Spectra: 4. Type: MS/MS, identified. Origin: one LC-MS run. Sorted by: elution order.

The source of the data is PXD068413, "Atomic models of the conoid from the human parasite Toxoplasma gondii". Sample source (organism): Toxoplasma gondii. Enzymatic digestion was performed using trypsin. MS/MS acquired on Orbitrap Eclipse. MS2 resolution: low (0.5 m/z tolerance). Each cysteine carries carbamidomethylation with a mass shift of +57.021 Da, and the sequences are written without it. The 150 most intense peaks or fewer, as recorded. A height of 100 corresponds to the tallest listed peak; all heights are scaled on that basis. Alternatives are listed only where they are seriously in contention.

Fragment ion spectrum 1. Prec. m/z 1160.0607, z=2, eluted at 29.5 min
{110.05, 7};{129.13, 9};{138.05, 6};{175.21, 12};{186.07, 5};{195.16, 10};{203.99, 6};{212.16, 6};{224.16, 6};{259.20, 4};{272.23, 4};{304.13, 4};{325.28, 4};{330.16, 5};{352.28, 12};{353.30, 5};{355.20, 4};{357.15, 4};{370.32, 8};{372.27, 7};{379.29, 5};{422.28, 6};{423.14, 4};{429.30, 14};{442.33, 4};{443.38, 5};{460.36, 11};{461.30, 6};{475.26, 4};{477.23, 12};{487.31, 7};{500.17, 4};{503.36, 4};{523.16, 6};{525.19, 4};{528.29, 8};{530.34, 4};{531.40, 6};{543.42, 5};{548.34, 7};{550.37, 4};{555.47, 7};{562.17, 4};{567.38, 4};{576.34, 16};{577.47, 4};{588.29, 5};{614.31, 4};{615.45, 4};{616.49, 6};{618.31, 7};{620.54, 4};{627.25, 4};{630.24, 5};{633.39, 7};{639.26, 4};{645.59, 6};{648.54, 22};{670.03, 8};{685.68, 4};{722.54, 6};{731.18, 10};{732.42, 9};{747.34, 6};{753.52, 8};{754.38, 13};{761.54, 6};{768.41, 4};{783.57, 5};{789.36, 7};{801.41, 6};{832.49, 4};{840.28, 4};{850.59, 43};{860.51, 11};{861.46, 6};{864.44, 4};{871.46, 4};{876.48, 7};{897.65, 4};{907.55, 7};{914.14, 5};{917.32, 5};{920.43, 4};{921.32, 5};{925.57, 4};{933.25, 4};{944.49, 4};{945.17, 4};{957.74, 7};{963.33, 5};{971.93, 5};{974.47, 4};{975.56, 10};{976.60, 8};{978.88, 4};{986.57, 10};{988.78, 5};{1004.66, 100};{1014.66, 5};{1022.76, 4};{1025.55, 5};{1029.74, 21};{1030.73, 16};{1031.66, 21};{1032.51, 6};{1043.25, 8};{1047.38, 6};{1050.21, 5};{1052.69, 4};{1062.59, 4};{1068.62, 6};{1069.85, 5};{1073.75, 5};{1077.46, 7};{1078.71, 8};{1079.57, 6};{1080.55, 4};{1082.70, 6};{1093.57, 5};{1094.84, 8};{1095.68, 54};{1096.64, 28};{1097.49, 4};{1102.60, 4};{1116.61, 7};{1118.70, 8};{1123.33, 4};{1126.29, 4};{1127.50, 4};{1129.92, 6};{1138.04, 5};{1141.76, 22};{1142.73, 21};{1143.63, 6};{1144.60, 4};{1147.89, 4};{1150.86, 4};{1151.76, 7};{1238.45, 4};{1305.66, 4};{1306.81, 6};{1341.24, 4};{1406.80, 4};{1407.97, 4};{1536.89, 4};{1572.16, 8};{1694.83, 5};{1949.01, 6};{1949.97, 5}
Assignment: KLQPASGTETSQDDLESAPSTR at M+1 - 0.99
Ions assigned: 175.21 y1, 460.36 y4, 531.40 y5, 618.31 y6, 747.34 y7, 860.51 y8, 975.56 y9, 1305.66 y12, 1406.80 y13, 1949.01 y19, 1095.68 y21^2, 370.32 b3, 783.57 b8, 259.20 y2-17, 442.33 y4-18, 443.38 y4-17, 224.16 b2-18, 352.28 b3-18, 1082.70 b11-18, 861.46 y8+i, 976.60 y9+i, 1407.97 y13+i, 1949.97 y19+i

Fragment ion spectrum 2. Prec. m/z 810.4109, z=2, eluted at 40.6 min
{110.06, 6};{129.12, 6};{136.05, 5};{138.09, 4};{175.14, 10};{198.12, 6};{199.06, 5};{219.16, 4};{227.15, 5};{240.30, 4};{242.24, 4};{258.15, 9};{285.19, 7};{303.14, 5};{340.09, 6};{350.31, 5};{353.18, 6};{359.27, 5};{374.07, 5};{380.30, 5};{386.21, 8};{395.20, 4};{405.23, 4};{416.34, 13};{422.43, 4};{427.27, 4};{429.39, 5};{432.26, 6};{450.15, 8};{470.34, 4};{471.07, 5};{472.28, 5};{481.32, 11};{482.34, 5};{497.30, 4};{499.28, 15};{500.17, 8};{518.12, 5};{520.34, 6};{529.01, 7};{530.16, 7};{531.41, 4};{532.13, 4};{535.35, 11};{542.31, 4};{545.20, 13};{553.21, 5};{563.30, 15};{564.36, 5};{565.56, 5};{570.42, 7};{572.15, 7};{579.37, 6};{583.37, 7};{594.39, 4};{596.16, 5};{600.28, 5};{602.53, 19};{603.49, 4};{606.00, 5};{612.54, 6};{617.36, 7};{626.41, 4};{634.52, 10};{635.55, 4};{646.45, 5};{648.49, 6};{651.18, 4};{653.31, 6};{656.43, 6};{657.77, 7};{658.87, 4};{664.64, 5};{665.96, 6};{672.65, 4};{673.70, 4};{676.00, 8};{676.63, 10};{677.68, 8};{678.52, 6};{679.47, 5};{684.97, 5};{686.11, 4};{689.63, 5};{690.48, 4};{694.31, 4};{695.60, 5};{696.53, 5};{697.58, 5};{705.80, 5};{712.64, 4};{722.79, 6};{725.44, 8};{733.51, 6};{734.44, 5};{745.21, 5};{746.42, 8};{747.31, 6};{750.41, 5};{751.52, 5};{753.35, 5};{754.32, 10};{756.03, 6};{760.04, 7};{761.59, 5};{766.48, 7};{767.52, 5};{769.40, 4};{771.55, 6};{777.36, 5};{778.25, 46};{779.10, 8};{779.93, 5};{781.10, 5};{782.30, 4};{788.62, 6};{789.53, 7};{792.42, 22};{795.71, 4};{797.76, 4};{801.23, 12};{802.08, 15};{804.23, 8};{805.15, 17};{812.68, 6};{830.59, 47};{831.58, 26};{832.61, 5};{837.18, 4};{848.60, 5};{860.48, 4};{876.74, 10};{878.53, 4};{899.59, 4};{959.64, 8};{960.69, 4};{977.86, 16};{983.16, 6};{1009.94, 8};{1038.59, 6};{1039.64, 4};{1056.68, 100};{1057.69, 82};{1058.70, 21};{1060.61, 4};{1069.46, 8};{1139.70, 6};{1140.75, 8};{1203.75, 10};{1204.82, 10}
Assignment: LSGSAM[+15.9949]PEPVSTSALR at M+1 - 0.99
Ions assigned: 175.14 y1, 359.27 y3, 634.52 y6, 733.51 y7, 830.59 y8, 959.64 y9, 1056.68 y10, 1203.75 y11, 602.53 y11^2, 258.15 b3, 416.34 b5, 563.30 b6, 789.53 b8, 429.39 y4-17, 240.30 b3-18, 545.20 b6-18, 535.35 a6, 801.23 p-18^2, 564.36 b6+i, 635.55 y6+i, 831.58 y8+i, 960.69 y9+i, 1057.69 y10+i

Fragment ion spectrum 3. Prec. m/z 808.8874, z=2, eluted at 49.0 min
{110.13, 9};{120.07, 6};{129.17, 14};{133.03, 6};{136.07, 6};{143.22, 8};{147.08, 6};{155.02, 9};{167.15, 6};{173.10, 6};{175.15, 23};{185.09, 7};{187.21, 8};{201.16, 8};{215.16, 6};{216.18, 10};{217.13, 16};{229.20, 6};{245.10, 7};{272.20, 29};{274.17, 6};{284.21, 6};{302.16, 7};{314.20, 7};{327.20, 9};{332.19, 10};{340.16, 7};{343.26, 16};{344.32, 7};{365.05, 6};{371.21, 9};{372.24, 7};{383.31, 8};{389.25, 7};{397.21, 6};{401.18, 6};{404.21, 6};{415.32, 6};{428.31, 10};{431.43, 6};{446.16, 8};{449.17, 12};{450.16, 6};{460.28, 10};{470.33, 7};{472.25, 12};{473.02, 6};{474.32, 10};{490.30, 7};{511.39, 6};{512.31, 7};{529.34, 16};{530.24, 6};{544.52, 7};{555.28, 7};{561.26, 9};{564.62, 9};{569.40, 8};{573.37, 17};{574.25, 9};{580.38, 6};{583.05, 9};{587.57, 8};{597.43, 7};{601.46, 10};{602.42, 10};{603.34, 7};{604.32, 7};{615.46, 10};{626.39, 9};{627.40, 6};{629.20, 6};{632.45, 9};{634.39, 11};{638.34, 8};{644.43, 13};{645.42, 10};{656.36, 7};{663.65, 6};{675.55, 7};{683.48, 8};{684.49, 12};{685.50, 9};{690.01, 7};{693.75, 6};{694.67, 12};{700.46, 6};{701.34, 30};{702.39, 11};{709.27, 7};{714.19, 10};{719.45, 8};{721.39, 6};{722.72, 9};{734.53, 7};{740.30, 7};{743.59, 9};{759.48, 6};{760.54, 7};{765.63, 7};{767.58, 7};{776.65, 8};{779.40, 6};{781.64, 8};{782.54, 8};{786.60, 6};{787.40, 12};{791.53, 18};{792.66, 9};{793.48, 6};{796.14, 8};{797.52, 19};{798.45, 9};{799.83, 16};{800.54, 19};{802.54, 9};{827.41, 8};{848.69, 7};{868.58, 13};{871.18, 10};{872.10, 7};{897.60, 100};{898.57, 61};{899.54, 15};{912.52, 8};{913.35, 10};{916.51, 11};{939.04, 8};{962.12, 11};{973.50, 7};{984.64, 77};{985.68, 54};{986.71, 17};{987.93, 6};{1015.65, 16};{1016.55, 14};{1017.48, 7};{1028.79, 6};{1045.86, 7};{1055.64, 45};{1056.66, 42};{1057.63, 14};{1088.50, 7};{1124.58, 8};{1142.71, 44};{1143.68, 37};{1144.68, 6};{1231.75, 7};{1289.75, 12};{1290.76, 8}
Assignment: GDGPFSASPVQTEAPR at M+1 - 0.99
Ions assigned: 175.15 y1, 272.20 y2, 343.26 y3, 472.25 y4, 573.37 y5, 800.54 y7, 897.60 y8, 984.64 y9, 1055.64 y10, 1142.71 y11, 1289.75 y12, 173.10 b2, 327.20 b4, 474.32 b5, 561.26 b6, 632.45 b7, 719.45 b8, 1124.58 y11-18, 155.02 b2-18, 604.32 a7, 701.34 y6 or b8-18, 120.07 immonium F, 898.57 y8+i, 985.68 y9+i, 1143.68 y11+i, 1290.76 y12+i

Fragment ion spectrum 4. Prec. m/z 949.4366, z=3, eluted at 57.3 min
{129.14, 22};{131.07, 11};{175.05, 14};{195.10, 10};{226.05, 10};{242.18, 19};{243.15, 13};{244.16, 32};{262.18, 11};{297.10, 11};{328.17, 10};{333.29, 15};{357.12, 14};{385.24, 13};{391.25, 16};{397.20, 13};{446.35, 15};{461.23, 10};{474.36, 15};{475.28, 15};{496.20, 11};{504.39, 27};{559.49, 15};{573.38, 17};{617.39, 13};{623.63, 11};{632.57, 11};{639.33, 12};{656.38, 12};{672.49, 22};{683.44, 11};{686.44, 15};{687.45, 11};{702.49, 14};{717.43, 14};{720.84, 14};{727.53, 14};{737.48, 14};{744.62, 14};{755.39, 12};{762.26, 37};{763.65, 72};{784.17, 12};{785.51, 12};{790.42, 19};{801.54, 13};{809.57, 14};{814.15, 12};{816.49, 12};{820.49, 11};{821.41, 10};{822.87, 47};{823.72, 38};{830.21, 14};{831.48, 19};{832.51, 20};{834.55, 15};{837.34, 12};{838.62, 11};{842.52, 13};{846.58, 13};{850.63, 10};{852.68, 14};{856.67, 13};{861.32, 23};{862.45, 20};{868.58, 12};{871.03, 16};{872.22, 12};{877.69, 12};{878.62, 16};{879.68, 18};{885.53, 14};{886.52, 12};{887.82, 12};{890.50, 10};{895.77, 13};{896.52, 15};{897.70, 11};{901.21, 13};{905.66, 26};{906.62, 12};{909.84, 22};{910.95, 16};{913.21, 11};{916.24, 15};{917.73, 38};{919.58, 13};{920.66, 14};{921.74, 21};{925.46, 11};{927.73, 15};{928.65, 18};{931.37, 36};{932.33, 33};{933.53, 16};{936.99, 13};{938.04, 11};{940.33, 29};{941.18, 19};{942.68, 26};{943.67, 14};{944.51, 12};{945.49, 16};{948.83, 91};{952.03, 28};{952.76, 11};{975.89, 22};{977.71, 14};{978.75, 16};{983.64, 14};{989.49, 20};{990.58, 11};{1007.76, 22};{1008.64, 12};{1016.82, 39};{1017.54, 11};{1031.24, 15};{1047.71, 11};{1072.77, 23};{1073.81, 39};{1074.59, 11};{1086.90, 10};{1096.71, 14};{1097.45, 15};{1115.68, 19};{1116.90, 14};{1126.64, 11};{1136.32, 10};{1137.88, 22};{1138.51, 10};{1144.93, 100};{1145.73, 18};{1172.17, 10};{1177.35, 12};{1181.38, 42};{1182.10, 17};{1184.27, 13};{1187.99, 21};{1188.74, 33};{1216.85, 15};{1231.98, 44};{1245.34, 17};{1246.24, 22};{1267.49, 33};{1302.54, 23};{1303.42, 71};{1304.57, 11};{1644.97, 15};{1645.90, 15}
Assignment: LQDGASEIEEEPSEQVDKAEEATAGGR at M+1 - 0.90 or LQDGASEIEEEPSEQ[+0.9840]VDKAEEATAGGR - 0.05
Either deamidation, or the instrument picked a heavier isotope.
Ions assigned, assuming the first: 175.05 y1, 461.23 y5, 790.42 y8, 861.32 y9, 989.49 y10, 822.87 y16^2, 952.03 y18^2, 1016.82 y19^2, 1181.38 y22^2, 1216.85 y23^2, 1245.34 y24^2, 1302.54 y25^2, 242.18 b2, 357.12 b3, 397.20 b4-17, 925.46 b9-18, 990.58 y10+i